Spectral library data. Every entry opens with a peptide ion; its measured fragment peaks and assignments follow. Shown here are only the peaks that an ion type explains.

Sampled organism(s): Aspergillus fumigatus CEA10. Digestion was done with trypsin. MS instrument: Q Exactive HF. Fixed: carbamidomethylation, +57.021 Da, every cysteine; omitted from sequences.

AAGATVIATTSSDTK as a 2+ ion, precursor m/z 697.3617
BEGIN PEAKS
1123.591(30) = y11
1022.528(29) = y10
923.465(67) = y9
810.392(91) = y8
792.378(25) = y8-H2O
739.348(53) = y7
638.295(32) = y6
537.250(31) = y5
453.243(45) = b6-H2O
450.219(25) = y4
372.185(25) = b5
354.177(40) = b5-H2O
271.141(25) = b4
248.160(37) = y2
243.144(28) = a4
230.114(24) = int GAT
212.102(46) = int GAT-H2O
201.122(24) = int TV
200.103(100) = b3
183.114(26) = int TV-H2O
173.128(25) = int TV-CO
143.081(55) = b2
130.086(17) = y1-NH3
129.102(25) = y1-H2O
END PEAKS
How sure: 0.99

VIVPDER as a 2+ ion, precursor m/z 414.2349
BEGIN PEAKS
728.396(6) = y6
615.310(29) = y5
516.242(43) = y4
499.213(7) = y4-NH3
419.187(6) = y3
402.164(3) = y3-NH3
312.155(2) = int VPD
304.161(100) = y2
287.137(4) = y2-NH3
286.150(2) = y2-H2O
213.160(47) = b2
213.086(4) = int PD
185.165(94) = a2
175.119(28) = y1
158.092(3) = y1-NH3
END PEAKS
How sure: 0.99

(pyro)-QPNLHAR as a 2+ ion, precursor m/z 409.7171
BEGIN PEAKS
610.339(31) = y5
573.272(7) = b5
496.297(23) = y4
383.215(92) = y3
366.187(8) = y3-NH3
323.135(98) = b3
246.156(100) = y2
229.129(8) = y2-NH3
209.091(30) = b2
181.097(41) = a2
175.119(94) = y1
158.092(13) = y1-NH3
END PEAKS
How sure: 0.99